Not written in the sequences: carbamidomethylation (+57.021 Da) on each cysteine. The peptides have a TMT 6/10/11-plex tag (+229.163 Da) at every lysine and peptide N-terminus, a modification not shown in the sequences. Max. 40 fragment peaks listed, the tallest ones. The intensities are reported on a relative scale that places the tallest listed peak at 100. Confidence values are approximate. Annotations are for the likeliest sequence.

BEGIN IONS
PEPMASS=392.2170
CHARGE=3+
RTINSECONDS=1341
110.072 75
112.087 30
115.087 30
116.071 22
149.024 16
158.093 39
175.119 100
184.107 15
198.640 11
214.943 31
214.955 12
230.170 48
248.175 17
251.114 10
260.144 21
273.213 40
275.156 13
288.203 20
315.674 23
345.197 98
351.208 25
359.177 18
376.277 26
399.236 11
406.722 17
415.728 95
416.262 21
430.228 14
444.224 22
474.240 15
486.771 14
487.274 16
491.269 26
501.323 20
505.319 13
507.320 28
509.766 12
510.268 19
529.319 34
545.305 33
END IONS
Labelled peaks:
175.12 y1
345.20 b1
415.73 y6^2
230.17 tag ion
158.09 y1-NH3
545.31 y4
112.09 Imm-R-NH3
351.21 y5^2
315.67 b3^2
444.22 b5^2
416.26 y3
288.20 y2
406.72 y6-H2O^2
474.24 b2
399.24 y3-NH3
Top hit: DEREQLR, confident, 99%
Modifications: only the fixed ones
Chemical formula: C45[13C]4H84N15[15N]O17
Error: -1.1 ppm
Backbone bonds with an ion: 6 of 6
Protein's organism: Homo sapiens
Measured neutral mass: 1173.629 Da
Stretches of unproven order: none

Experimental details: Proteolysis: trypsin.